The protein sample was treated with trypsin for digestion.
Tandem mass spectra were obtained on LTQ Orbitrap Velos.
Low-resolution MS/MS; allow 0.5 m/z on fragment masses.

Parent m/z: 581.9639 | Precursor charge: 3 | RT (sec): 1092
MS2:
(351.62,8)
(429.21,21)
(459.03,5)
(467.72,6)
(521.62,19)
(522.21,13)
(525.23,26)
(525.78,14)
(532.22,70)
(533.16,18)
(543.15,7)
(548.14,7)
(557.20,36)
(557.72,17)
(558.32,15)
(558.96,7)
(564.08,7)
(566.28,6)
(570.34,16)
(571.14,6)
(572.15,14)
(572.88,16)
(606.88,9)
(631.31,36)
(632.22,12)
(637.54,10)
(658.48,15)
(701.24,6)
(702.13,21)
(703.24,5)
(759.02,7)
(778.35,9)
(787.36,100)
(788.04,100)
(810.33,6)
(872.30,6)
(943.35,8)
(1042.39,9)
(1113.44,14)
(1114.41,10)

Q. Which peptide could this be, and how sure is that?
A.
#1 AVGDKLPECEAVCGKPK [very high]

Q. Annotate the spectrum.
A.
y15^2+	787.36
y5	532.22
b11^2+	557.20
y6	631.31
y15^3+	525.23
y4	429.21
b10^2+	521.62
y5 isotope	533.16
b13^2+	658.48
b11	1113.44
y11-NH3^2+ or y11-H2O^2+	572.15
y6 isotope	632.22
b11 isotope	1114.41
y12^2+	637.54
b10	1042.39
b12^2+	606.88
y15-H2O^2+	778.35
y7^2+	351.62
b11-H2O^2+	548.14
y14^2+	759.02
b6-H2O	566.28
y9^2+	467.72
y13^2+	701.24
b8	810.33